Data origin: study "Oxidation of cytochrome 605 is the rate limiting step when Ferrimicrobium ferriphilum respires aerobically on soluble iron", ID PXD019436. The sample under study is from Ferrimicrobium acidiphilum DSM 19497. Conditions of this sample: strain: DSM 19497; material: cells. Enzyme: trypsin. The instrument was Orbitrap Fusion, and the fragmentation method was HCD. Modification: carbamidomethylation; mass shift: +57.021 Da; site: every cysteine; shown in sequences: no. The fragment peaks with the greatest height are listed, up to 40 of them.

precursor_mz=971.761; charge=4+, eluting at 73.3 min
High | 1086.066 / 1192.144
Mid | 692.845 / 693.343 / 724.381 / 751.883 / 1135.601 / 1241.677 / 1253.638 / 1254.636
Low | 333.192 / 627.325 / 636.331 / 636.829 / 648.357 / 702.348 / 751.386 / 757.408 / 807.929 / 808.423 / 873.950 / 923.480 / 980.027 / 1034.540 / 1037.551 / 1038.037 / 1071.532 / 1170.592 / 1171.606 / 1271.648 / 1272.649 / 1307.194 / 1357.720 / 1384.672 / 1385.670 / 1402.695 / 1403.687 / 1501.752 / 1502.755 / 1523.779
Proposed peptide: TGINGLSIADEVTMVIVPDLVTAATRPDGTIDLAMWK
Assignment confidence: 0.90
Mods: none
Elemental formula: C171H283N43O55S2
Bond coverage: 14 of 36
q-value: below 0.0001
Protein match: Phage tail sheath protein (FEAC_28460, A0A0D8FR14)
Protein positions: 232-268
Taxon: Ferrimicrobium acidiphilum
Precursor neutral mass: 3883.015 Da
Residues the ladder does not order: T1-E11, T22-D28, G29-D32, L33-M35, W36-K37
Peaks accounted for: 333.192 = y2 | 648.357 = y5 | 693.343 = y12-NH3++ | 724.381 = y20+++ | 757.408 = y21+++ | 873.950 = y16++ | 923.480 = y17++ | 980.027 = y18++ | 1034.540 = y9 | 1037.551 = y19++ | 1071.532 = b11 | 1086.066 = y20++ | 1135.601 = y21++ | 1170.592 = b12 | 1192.144 = y22++ | 1241.677 = y23++ | 1253.638 = b13-H2O | 1254.636 = b13-NH3 | 1271.648 = b13 | 1272.649 = b13 iso1 | 1307.194 = y24++ | 1357.720 = y25++ | 1384.672 = b14-H2O | 1385.670 = b14-NH3 | 1402.695 = b14 | 1403.687 = b14 iso1 | 1501.752 = b15 | 1502.755 = b15 iso1